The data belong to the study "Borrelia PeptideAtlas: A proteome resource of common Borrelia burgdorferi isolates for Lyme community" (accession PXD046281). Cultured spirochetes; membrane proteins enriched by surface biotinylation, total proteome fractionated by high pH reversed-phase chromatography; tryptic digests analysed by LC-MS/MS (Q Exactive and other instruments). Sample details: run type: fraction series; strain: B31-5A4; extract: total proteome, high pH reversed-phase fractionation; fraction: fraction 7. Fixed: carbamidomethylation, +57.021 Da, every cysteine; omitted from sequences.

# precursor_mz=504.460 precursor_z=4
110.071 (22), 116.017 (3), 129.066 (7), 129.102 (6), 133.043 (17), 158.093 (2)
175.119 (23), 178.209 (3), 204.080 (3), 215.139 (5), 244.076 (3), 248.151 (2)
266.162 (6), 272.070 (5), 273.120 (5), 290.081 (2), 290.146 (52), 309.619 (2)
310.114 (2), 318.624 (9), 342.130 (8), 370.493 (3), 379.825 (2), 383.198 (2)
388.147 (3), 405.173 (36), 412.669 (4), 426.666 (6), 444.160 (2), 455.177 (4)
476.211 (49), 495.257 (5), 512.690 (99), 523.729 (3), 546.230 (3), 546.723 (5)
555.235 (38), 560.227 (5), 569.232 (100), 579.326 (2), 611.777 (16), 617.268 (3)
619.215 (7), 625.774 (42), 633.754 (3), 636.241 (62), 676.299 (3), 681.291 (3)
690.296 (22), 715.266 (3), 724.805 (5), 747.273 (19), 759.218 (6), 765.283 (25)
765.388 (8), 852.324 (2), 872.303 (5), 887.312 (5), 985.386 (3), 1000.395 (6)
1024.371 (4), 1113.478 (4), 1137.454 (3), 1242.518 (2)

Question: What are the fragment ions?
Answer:
175.12  y1 +R
290.15  y2 +D
405.17  y3 +D
476.21  y4 +A
636.24  y5 +C
318.62  y5(2+)
765.28  y6 +E
266.16  b2 +HK
555.24  b4 +EC
715.27  b5 +C
852.32  b6 +H
426.67  b6(2+)
455.18  b7(2+) +G
1024.37  b8 +D
512.69  b8(2+)
342.13  b8(3+)
1137.45  b9 +L
569.23  b9(2+)
379.83  b9(3+)
625.77  b10(2+) +L
690.30  b11(2+) +E
158.09  y1-17
273.12  y2-17
388.15  y3-17
619.22  y5-17
309.62  y5-18(2+)
310.11  y5-17(2+)
747.27  y6-18
248.15  b2-18
560.23  b9-18(2+)
617.27  b10-17(2+)
681.29  b11-18(2+)
272.07  int. EC-18
290.08  int. EC
110.07  imm. H
133.04  imm. C(cam)

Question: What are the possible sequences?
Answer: HKECCHGDLLECADDR
Probability: 0.99

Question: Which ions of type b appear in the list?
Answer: b2, b4, b5, b6, b7, b8, b9, b10 and b11.

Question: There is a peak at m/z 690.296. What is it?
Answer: You are looking at b11(2+) at m/z 690.296, which corresponds to the first 11 residues (HKECCHGDLLE), charge 2+.